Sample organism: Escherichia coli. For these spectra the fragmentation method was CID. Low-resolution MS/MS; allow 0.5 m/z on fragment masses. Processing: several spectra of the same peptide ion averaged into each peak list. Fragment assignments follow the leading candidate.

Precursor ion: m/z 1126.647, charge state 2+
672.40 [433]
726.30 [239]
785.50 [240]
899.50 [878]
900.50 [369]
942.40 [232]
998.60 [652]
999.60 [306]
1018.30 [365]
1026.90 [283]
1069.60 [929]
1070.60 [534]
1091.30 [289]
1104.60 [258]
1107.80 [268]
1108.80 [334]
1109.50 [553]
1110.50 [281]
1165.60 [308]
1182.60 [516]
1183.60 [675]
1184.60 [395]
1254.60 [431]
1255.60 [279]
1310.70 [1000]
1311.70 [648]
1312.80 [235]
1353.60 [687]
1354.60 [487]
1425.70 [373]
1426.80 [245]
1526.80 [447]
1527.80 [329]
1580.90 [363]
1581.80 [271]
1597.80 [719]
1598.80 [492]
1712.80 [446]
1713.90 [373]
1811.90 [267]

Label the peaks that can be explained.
{"672.40": "y6", "785.50": "y7", "899.50": "y8", "998.60": "y9", "1069.60": "y10", "1182.60": "y11", "1310.70": "y12", "1425.70": "y13", "1526.80": "y14", "1597.80": "y15", "1712.80": "y16", "1811.90": "y17", "1026.90": "y19(2+)", "1091.30": "y20(2+)", "726.30": "b7", "942.40": "b9", "1183.60": "b11", "1254.60": "b12", "1353.60": "b13", "1580.90": "b15", "900.50": "y8 M+1", "999.60": "y9 M+1", "1070.60": "y10 M+1", "1184.60": "b11 M+1", "1255.60": "b12 M+1", "1311.70": "y12 M+1", "1354.60": "b13 M+1", "1426.80": "y13 M+1", "1527.80": "y14 M+1", "1581.80": "b15 M+1", "1598.80": "y15 M+1", "1713.90": "y16 M+1"}

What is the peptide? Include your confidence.
AQQIVDATDKLAVNIGLEILK, probability 99%

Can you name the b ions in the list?
b7, b9, b11, b12, b13 and b15.

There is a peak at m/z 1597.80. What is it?
The identity of the m/z 1597.80 peak is y15: the last 15 residues (ATDKLAVNIGLEILK), charge 1+.

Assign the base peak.
The signal at m/z 1310.70 corresponds to y12, namely the last 12 residues (KLAVNIGLEILK), charge 1+.